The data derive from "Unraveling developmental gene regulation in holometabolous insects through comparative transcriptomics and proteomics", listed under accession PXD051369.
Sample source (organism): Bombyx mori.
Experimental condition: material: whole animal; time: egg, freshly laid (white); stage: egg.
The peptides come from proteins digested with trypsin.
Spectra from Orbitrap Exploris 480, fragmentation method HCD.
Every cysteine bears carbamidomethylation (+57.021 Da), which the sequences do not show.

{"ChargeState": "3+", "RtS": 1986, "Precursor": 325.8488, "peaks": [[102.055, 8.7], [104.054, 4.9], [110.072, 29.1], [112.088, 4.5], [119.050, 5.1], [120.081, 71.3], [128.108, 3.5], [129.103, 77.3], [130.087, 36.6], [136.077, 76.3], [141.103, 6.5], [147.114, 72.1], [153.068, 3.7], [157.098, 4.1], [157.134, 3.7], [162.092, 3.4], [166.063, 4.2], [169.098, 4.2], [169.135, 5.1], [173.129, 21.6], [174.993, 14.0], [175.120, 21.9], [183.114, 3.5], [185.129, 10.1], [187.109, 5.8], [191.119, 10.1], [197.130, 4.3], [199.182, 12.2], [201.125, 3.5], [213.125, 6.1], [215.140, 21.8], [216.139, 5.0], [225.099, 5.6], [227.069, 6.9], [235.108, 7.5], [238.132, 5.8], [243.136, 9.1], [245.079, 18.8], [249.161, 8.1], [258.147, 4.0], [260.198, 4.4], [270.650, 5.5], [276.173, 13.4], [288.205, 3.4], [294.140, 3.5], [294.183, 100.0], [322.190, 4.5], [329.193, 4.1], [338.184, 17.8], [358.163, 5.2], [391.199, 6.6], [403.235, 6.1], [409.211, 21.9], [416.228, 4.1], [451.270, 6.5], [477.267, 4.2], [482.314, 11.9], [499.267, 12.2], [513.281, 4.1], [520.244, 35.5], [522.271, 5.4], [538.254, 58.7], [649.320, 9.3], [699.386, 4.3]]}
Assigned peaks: 147.114 is y1 | 499.267 is y4 | 699.386 is y6 | 477.267 is b4 | 129.103 is y1-H2O | 130.087 is y1-NH3 | 258.147 is y2-NH3 | 249.161 is a2 | 338.184 is ISH internal | 110.072 is H immonium | 136.077 is Y immonium
Top candidate: YLSISHQK
Estimated probability: 80%
Runners-up: something else [20%]
Neutral mass: 974.525 Da